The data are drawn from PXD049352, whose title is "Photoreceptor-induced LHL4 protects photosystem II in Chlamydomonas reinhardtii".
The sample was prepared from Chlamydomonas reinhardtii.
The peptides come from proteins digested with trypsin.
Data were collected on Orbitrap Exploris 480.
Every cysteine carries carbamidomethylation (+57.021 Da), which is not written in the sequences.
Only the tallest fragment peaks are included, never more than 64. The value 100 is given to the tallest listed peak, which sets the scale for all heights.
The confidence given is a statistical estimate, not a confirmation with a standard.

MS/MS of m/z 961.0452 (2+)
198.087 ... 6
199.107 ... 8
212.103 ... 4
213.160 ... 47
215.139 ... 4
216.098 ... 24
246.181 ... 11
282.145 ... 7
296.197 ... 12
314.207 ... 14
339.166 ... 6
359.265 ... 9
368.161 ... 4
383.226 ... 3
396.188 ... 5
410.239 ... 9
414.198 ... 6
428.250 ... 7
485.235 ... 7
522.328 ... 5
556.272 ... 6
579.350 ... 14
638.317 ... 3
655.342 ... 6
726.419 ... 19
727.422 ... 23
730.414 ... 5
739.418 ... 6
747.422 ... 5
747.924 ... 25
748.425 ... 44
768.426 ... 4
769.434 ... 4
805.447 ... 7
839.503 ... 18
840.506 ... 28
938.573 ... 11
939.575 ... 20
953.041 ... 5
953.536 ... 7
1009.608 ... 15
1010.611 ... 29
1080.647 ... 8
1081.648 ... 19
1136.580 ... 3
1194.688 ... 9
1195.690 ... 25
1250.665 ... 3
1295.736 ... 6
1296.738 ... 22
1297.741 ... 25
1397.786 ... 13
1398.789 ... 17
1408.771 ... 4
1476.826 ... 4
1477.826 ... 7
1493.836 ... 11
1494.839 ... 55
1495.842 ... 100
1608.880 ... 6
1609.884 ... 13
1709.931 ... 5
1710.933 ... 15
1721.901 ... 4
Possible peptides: {"VITNPTTNAAVIFGYLVK": "very strong"}
Modified residues: none
Elemental formula: C90H145N21O25
Monoisotopic mass: 1920.0720 Da
Intensity explained: 29%
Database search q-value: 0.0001
Organism: Chlamydomonas reinhardtii
Order not fixed by the main ion series: V1-I2, P5-T6, V17-K18
Matched peaks:
mz,ion
213.16,b2
246.18,y2
296.20,b3-H2O
314.21,b3
359.27,y3
368.16,internal-FGY
410.24,b4-H2O
414.20,internal-TNPT
428.25,b4
485.24,internal-PTTNA
522.33,y4
556.27,internal-PTTNAA
579.35,y5
726.42,y6
747.42,y14^2
839.50,y7
938.57,y8
1009.61,y9
1080.65,y10
1194.69,y11
1295.74,y12
1493.84,y14